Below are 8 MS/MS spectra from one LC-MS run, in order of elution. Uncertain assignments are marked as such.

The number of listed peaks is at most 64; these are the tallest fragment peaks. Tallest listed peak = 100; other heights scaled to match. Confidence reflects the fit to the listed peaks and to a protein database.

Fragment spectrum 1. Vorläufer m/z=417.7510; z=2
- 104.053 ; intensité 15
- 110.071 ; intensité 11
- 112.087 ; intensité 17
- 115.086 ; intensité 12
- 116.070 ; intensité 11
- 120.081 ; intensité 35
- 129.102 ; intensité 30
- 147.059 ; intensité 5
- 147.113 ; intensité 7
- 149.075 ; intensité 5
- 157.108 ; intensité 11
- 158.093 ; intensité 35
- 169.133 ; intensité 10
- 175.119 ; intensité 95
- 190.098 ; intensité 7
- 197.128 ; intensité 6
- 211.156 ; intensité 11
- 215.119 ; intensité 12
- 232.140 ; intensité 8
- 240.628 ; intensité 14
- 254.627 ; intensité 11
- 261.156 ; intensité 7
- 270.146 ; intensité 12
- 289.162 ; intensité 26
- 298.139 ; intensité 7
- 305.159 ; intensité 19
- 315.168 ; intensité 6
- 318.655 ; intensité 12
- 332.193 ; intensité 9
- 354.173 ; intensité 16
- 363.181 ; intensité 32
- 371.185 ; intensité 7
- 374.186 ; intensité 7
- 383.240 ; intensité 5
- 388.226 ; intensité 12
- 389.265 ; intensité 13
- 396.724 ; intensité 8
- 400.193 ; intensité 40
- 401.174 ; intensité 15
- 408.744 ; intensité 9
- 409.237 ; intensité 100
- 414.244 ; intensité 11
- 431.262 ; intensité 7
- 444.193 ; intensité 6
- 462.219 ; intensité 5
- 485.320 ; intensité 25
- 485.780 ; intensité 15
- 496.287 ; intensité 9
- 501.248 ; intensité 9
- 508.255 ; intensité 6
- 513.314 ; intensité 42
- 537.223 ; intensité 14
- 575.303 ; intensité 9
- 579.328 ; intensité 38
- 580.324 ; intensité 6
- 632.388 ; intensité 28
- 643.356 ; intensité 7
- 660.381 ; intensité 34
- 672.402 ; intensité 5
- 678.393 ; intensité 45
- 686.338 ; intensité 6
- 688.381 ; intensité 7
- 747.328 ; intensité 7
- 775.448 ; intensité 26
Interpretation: RVASVFR
Confidence: 99%
Precursor mass error: +0.3 ppm; Explained intensity: 51%
Assigned peaks: 409.237 [precursor-NH3^2] | 175.119 [y1] | 678.393 [y6] | 513.314 [b5] | 579.328 [y5] | 158.093 [y1-NH3] | 120.081 [immonium F] | 660.381 [b6] | 632.388 [a6] | 485.320 [a5] | 305.159 [y2-NH3] | 112.087 [immonium R-NH3] | 157.108 [y1-H2O] | 414.244 [b4] | 496.287 [b5-NH3] | 408.744 [precursor-H2O^2] | 643.356 [b6-NH3]

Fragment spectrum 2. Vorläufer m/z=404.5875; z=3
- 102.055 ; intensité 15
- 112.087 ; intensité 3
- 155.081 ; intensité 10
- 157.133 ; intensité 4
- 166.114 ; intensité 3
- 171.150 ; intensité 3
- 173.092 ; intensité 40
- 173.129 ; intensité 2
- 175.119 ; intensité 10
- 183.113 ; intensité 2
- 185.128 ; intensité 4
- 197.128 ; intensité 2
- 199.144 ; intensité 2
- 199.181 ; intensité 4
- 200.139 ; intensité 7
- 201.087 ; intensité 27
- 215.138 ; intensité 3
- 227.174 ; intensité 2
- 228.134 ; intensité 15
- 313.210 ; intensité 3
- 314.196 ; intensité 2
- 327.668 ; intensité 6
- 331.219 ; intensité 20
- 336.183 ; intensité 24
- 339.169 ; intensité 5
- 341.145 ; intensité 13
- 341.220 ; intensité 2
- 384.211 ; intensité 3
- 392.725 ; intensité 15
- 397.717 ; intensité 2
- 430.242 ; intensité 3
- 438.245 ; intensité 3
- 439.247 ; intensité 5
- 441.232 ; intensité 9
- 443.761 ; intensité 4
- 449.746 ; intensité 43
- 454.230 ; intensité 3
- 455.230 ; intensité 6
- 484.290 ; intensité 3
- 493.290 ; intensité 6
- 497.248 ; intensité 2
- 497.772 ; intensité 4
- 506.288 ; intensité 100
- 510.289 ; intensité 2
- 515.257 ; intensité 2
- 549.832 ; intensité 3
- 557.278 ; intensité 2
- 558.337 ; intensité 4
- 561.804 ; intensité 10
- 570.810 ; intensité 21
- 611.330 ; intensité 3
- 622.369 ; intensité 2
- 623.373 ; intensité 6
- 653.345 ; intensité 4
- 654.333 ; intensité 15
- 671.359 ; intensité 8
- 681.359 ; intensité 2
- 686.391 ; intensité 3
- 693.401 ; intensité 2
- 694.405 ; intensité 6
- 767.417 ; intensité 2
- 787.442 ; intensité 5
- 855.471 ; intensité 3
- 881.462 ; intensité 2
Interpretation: LLVVTQKTPGR
Confidence: 90%
Precursor mass error: +0.8 ppm; Explained intensity: 9%
Assigned peaks: 175.119 [y1] | 493.290 [y9^2] | 787.442 [y7] | 199.181 [a2] | 443.761 [y8^2] | 558.337 [y5] | 430.242 [y4] | 112.087 [immonium R-NH3] | 484.290 [y9-H2O^2] | 549.832 [y10^2] | 686.391 [y6] | 227.174 [b2]

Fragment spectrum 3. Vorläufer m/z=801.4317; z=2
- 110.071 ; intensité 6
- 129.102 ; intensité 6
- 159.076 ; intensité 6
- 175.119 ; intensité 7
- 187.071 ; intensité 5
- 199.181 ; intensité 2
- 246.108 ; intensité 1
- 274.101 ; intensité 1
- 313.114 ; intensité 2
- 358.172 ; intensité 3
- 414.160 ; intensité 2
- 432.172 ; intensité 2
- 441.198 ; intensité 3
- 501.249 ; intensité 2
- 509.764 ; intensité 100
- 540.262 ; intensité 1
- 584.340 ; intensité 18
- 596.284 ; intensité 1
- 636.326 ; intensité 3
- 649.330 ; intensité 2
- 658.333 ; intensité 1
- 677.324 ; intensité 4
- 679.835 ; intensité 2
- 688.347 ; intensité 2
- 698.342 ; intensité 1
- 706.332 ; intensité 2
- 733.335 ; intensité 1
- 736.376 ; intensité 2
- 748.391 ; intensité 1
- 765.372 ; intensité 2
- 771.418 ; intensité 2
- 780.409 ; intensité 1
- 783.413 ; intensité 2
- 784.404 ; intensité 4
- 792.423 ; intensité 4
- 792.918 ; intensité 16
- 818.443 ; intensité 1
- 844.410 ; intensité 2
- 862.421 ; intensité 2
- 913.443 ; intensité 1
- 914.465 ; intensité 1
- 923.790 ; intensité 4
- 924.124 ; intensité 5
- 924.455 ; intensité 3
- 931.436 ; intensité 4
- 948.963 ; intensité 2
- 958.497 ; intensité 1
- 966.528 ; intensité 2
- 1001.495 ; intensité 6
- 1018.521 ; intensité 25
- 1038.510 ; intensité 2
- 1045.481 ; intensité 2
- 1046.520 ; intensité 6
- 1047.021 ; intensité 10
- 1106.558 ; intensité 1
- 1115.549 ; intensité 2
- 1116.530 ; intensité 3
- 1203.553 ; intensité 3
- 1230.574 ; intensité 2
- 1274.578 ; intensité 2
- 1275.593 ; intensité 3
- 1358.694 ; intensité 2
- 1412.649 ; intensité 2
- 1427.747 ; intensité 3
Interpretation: ILKNDPREQFWR
Confidence: 90%
Precursor mass error: +0.9 ppm; Explained intensity: 64%
Assigned peaks: 509.764 [y7^2] | 1018.521 [y7] | 584.340 [b5] | 792.918 [precursor-NH3^2] | 175.119 [y1] | 1001.495 [y7-NH3] | 792.423 [precursor-H2O^2] | 1116.530 [y8-NH3] | 636.326 [y4] | 358.172 [KND internal] | 1427.747 [b11] | 679.835 [y10-NH3^2] | 1230.574 [y9-NH3] | 501.249 [y7-NH3^2] | 688.347 [y10^2] | 844.410 [PREQFW internal] | 199.181 [a2] | 966.528 [b8] | 736.376 [y11-NH3^2] | 765.372 [y5] | 658.333 [PREQF internal]
Probably co-isolated: DASGTPLDDVHPVAGGTVVHASANPTHSNYGR [z=4] - 187.071 [b2] | 274.101 [b3] | 432.172 [b5] | 733.335 [y6] | 931.436 [y8] | 1045.481 [y9] | 1203.553 [y11]

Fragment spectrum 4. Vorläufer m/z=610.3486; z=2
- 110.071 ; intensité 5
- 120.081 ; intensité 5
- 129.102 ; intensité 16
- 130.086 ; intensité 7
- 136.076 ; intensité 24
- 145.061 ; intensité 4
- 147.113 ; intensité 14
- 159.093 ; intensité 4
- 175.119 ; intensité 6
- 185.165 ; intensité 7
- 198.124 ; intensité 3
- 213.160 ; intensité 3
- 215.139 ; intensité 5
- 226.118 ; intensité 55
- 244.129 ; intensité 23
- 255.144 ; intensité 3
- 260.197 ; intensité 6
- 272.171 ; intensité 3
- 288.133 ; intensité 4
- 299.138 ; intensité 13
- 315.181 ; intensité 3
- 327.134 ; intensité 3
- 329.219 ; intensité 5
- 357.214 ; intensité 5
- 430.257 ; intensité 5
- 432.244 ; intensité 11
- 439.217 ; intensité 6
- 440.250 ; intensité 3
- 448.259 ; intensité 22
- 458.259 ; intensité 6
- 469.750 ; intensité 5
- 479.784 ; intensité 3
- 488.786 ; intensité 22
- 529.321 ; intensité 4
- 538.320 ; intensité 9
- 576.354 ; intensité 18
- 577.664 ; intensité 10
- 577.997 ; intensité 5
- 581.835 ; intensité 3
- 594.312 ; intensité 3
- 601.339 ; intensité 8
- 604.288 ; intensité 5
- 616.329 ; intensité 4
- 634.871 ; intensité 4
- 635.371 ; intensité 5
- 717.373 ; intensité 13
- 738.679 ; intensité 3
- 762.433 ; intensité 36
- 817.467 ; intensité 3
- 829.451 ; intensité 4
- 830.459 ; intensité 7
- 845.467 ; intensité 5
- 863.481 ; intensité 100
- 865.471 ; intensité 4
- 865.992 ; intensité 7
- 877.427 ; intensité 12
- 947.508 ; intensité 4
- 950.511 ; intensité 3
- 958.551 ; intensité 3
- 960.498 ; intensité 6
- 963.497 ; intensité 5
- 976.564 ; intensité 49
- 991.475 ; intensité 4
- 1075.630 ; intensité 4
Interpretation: GSVITWKGMLK
Confidence: 99%
Precursor mass error: +2.6 ppm; Explained intensity: 72%
Assigned peaks: 863.481 [y7] | 226.118 [b3-H2O] | 976.564 [y8] | 762.433 [y6] | 244.129 [b3] | 448.259 [y4] | 488.786 [y8^2] | 576.354 [y5] | 129.102 [y1-H2O] | 147.113 [y1] | 432.244 [y7^2] | 538.320 [y9^2] | 601.339 [precursor-H2O^2] | 130.086 [y1-NH3] | 185.165 [VI-CO internal] | 960.498 [b9] | 260.197 [y2] | 458.259 [b5] | 329.219 [a4] | 845.467 [y7-H2O] | 357.214 [b4] | 215.139 [IT internal] | 145.061 [b2] | 159.093 [immonium W] | 1075.630 [y9] | 829.451 [b8] | 288.133 [TW internal] | 440.250 [b5-H2O] | 315.181 [WK internal] | 581.835 [y10^2] | 213.160 [VI internal] | 958.551 [y8-H2O] | 479.784 [y8-H2O^2]

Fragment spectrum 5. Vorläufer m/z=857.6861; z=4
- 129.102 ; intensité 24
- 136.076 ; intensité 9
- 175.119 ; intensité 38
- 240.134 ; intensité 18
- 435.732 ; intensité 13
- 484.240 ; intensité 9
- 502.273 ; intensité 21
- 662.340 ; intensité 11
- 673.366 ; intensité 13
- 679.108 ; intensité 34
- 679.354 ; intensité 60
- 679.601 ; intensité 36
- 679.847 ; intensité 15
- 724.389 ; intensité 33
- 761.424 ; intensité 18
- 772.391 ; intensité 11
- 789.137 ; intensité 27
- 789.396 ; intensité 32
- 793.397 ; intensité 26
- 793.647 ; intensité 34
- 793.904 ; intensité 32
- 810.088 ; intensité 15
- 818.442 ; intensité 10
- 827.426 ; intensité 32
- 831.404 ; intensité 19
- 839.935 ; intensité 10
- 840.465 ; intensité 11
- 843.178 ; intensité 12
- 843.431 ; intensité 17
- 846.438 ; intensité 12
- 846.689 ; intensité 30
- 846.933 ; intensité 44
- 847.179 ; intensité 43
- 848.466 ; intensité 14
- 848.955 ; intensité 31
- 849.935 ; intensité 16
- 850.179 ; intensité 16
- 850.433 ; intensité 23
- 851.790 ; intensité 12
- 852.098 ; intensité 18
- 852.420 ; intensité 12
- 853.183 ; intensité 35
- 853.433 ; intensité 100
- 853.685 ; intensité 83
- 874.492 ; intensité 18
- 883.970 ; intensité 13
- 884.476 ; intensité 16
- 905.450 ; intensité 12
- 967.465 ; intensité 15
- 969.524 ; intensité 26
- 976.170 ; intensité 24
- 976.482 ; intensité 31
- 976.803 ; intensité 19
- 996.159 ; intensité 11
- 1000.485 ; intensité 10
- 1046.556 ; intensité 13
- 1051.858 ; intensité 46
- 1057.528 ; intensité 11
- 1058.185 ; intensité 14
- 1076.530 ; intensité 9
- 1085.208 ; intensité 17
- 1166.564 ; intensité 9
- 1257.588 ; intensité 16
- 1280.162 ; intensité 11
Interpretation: ASVPASSDREGAEFTRLPVSWTVNPRDAANAR
Confidence: 90%
Precursor mass error: +3.6 ppm; Explained intensity: 37%
Assigned peaks: 853.433 [b24^3] | 175.119 [y1] | 853.183 [precursor-H2O^4] | 793.647 [y29^4 isotope] | 724.389 [y19^3] | 827.426 [y15^2] | 793.904 [y29^4 2nd isotope] | 793.397 [y29^4] | 976.170 [b27^3] | 502.273 [y5] | 831.404 [b16^2] | 240.134 [b3-H2O] | 1085.208 [b31^3] | 884.476 [y16^2 isotope] | 1257.588 [b13] | 967.465 [y9-NH3] | 810.088 [y22^3] | 883.970 [y16^2] | 435.732 [y8^2] | 1057.528 [y29^3] | 1000.485 [b10] | 484.240 [y9-NH3^2]

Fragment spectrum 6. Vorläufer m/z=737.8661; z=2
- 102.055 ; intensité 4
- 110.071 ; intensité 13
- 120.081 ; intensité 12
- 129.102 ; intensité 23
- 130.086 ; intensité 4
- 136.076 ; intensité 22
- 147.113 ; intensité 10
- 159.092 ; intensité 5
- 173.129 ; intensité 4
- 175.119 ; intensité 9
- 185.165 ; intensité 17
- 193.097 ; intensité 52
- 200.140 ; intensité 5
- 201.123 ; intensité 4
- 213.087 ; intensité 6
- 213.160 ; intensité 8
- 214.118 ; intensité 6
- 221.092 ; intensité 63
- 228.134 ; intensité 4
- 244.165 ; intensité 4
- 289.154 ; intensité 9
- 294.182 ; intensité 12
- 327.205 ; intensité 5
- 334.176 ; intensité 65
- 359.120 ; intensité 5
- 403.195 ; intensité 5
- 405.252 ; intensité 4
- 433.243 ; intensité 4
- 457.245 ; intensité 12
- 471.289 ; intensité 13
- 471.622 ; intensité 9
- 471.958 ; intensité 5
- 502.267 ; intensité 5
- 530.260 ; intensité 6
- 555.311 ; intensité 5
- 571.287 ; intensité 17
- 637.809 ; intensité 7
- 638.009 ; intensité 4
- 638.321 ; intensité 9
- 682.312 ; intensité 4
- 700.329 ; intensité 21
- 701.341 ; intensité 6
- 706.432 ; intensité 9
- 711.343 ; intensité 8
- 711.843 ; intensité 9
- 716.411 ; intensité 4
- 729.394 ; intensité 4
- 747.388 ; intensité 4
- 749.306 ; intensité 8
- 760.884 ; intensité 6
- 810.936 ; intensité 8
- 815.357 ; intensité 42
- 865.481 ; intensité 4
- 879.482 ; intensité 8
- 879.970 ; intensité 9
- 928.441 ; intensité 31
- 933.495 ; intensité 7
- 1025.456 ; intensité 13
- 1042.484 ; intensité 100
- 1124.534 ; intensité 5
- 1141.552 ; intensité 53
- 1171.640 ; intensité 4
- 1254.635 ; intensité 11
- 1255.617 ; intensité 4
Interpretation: GYLVNLDENYFK
Confidence: 99%
Precursor mass error: +2.5 ppm; Explained intensity: 74%
Assigned peaks: 1042.484 [y8] | 334.176 [b3] | 221.092 [b2] | 1141.552 [y9] | 193.097 [a2] | 815.357 [y6] | 928.441 [y7] | 129.102 [y1-H2O] | 136.076 [immonium Y] | 700.329 [y5] | 571.287 [y4] | 185.165 [LV-CO internal] | 1025.456 [y8-NH3] | 120.081 [immonium F] | 294.182 [y2] | 457.245 [y3] | 1254.635 [y10] | 147.113 [y1] | 213.160 [LV internal] | 530.260 [b5-NH3] | 214.118 [VN internal] | 359.120 [DEN internal] | 327.205 [LVN internal] | 1124.534 [y9-NH3] | 200.140 [NL-CO internal] | 102.055 [immonium E] | 405.252 [a4] | 130.086 [y1-NH3] | 228.134 [NL internal] | 433.243 [b4]

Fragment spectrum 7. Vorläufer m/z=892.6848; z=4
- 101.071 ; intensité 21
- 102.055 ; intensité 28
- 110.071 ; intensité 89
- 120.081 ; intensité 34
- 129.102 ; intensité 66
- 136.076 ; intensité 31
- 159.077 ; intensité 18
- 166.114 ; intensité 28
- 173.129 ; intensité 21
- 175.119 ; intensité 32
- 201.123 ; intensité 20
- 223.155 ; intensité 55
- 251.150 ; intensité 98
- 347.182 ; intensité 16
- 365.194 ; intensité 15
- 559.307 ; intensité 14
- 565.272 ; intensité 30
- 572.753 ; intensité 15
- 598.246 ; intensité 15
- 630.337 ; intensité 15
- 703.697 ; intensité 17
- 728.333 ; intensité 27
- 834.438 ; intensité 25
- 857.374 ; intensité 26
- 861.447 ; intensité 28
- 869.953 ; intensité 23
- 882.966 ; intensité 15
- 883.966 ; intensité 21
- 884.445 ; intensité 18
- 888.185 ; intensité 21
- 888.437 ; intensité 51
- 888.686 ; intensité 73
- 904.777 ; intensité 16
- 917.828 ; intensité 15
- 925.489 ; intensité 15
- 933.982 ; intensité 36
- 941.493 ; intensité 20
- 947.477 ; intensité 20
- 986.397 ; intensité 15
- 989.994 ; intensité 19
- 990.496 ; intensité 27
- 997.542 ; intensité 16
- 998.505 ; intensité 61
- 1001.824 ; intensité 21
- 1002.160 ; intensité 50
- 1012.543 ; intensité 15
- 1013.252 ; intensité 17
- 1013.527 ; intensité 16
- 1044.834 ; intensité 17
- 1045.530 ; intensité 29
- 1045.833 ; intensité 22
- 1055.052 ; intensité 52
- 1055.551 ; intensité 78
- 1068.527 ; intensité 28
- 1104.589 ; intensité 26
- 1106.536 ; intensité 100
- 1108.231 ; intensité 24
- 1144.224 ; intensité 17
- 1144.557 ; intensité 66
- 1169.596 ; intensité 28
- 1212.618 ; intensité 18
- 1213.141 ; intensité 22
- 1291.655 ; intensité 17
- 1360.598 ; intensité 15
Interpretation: HLNAEYEEGTSEVIEQAVSQLREYFQGERR
Confidence: 99%
Precursor mass error: +2.1 ppm; Explained intensity: 75%
Assigned peaks: 1106.536 [y28^3] | 251.150 [b2] | 110.071 [immonium H] | 1055.551 [y17^2 isotope] | 888.686 [precursor-NH3^4 isotope] | 1144.557 [y29^3 isotope] | 998.505 [y16^2] | 223.155 [a2] | 1055.052 [y17^2] | 888.437 [precursor-NH3^4] | 1002.160 [y25^3 isotope] | 933.982 [y15^2] | 120.081 [immonium F] | 175.119 [y1] | 136.076 [immonium Y] | 565.272 [b5] | 166.114 [y2^2] | 102.055 [immonium E] | 861.447 [y22^3] | 1068.527 [y27^3] | 728.333 [b6] | 990.496 [y16-NH3^2 isotope] | 857.374 [b7] | 1104.589 [y18^2] | 834.438 [y13^2] | 869.953 [y14^2] | 888.185 [precursor-H2O^4] | 101.071 [immonium Q] | 1001.824 [y25^3] | 947.477 [y24^3] | 989.994 [y16-NH3^2] | 159.077 [GT internal] | 1212.618 [y20^2] | 1144.224 [y29^3] | 1291.655 [y22^2] | 1044.834 [y26^3] | 703.697 [y17^3] | 347.182 [b3-H2O] | 365.194 [b3] | 572.753 [b10^2]

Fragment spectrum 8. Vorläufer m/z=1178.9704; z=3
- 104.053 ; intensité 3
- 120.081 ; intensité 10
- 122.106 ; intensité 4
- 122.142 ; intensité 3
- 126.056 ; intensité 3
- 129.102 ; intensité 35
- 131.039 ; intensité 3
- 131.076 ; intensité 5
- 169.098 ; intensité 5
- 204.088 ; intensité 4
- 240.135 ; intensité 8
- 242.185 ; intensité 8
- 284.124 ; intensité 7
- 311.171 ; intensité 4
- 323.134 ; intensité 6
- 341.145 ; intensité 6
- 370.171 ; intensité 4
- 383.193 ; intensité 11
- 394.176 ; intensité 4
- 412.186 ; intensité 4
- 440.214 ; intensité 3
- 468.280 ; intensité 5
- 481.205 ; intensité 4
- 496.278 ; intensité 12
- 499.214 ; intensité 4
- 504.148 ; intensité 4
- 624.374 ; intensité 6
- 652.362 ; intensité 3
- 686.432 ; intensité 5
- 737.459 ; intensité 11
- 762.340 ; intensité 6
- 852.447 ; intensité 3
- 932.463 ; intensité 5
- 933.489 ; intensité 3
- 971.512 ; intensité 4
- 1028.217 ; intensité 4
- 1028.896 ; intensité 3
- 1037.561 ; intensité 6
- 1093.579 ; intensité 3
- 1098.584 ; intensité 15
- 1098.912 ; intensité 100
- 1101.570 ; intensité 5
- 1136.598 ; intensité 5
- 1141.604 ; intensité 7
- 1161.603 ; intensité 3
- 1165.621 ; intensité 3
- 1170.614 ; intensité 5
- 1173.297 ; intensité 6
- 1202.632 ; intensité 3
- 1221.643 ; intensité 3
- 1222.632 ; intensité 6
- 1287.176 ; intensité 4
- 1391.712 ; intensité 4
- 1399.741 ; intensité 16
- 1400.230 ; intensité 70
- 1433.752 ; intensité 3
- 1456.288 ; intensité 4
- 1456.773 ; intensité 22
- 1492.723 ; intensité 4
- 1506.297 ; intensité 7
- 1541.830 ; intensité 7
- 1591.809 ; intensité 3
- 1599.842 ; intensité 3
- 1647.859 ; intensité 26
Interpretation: LKPDAVLPEELKEVEAAPEAMAAALFDLLRER
Confidence: 60%
Assigned peaks: 1399.741 [y25^2] | 1098.584 [y30^3] | 737.459 [b7] | 120.081 [immonium F] | 242.185 [b2] | 624.374 [b6] | 1173.297 [precursor-NH3^3] | 686.432 [y5] | 1101.570 [y20^2] | 1456.288 [y26^2] | 1165.621 [y21^2] | 104.053 [immonium M]

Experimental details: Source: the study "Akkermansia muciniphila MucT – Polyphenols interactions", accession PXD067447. This sample is of Akkermansia muciniphila ATCC BAA-835 origin. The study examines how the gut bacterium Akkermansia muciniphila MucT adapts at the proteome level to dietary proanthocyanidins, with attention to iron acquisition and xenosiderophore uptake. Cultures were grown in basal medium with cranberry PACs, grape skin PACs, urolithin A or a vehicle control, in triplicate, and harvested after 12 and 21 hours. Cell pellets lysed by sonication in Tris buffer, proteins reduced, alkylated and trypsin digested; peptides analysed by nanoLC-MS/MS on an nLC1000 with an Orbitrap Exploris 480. Experimental condition: strain: MucT (ATCC BAA-835); material: cells; medium: basal medium; treatment: vehicle control; time: 21 h. Proteins were proteolysed with trypsin. Spectra were acquired by HCD fragmentation; the instrument was Orbitrap Exploris 480.